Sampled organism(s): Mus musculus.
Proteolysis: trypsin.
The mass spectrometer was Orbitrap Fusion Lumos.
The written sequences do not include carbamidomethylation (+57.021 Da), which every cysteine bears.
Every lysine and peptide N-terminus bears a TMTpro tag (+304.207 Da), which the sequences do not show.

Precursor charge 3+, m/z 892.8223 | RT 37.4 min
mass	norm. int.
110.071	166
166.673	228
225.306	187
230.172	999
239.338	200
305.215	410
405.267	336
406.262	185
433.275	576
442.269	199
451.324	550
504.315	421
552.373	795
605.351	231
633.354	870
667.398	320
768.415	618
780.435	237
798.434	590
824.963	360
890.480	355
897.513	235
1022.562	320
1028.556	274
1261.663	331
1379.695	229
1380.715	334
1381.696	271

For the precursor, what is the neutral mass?
Computed: 2675.445 Da. Method: (m/z − 1.00728) × 3.

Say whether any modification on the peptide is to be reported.
None.

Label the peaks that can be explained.
| m/z | ion |
|---|---|
| 451.324 | y1 |
| 552.373 | y2 |
| 667.398 | y3 |
| 798.434 | y4 |
| 897.513 | y5 |
| 1028.556 | y6 |
| 1022.562 | y12++ |
| 433.275 | b1 |
| 504.315 | b2 |
| 633.354 | b3 |
| 768.415 | b8++ |
| 824.963 | b9++ |
| 890.480 | b10++ |
| 780.435 | y4-H2O |
| 305.215 | tag ion |

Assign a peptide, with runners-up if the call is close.
QAEPEKEDIMVMDTK
Confidence: 0.99

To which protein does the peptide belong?
Inositol 1,4,5-trisphosphate-gated calcium channel ITPR1 (Itpr1, P11881), residues 957 to 971.